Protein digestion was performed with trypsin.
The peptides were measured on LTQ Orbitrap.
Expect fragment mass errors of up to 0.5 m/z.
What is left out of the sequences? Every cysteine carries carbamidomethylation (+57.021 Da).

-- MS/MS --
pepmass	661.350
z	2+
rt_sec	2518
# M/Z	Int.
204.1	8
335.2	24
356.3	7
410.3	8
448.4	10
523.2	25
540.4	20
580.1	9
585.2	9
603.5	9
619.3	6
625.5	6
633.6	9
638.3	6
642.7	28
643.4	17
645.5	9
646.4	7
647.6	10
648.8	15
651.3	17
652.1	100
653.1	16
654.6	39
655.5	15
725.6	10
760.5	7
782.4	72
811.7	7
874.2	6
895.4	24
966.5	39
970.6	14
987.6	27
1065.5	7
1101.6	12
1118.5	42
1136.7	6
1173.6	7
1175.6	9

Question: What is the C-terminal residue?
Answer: Lysine [K].

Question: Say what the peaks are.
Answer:
204.1	y2
335.2	y3
725.6	y6
782.4	y7
895.4	y8
966.5	y9
1065.5	y10
1136.7	y11
356.3	b4
540.4	b6
987.6	b10
1118.5	b11
1175.6	b12
410.3	b5-NH3
523.2	b6-NH3
1101.6	b11-NH3
448.4	y4 or y8^2+
652.1	p-H2O^2+

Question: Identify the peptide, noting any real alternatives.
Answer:
* ANAVALGNYLMGK (confident)

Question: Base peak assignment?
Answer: The ion observed at m/z 652.1 is p-H2O^2+. It represents the whole peptide after loss of water.

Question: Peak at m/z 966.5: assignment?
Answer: Peak m/z 966.5 -> y9: the last 9 residues (ALGNYLMGK), charge 1+.

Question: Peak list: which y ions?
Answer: y2, y3, y6, y7, y8, y9, y10 and y11.

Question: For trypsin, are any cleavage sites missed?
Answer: None.